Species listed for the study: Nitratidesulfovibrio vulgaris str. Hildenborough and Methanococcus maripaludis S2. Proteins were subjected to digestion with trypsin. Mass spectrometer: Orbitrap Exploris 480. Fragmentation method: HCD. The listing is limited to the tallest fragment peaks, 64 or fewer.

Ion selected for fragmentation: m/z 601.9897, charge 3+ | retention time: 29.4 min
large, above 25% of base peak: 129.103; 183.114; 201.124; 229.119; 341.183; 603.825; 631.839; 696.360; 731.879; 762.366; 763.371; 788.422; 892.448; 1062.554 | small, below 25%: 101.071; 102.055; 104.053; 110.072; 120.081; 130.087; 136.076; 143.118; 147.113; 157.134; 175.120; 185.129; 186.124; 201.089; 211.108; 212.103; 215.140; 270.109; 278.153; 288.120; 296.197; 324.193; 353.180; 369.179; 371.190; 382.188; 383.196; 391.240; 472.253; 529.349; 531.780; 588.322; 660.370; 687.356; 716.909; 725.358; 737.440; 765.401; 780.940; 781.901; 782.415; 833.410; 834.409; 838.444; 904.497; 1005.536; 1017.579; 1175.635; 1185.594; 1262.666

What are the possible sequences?
EVIAESLGIEKEDLMK [confident]

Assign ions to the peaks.
y1 +K 147.113
y2 +M 278.153
y3 +L 391.240
y7 892.448
y8 +I 1005.536
y9 +G 1062.554
y9^2 531.780
y10 +L 1175.635
y10^2 588.322
y11 +S 1262.666
y11^2 631.839
y12^2 +E 696.360
y13^2 +A 731.879
y14^2 +I 788.422
b2 +EV 229.119
y1-H2O 129.103
y1-NH3 130.087
y12-H2O^2 687.356
b2-H2O 211.108
b3-H2O 324.193
a1 102.055
a2 201.124
int IA-CO 157.134
int IA 185.129
int AE 201.089
int AES-H2O 270.109
int AES 288.120
immonium M 104.053

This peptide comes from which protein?
Anhydromevalonate phosphate decarboxylase (MMP1288, Q6LXR1, Methanococcus maripaludis), residues 53 to 68.

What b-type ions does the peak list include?
b2.

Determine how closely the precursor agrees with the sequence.
A theoretical m/z of 601.9851 puts the error at +7.6 ppm.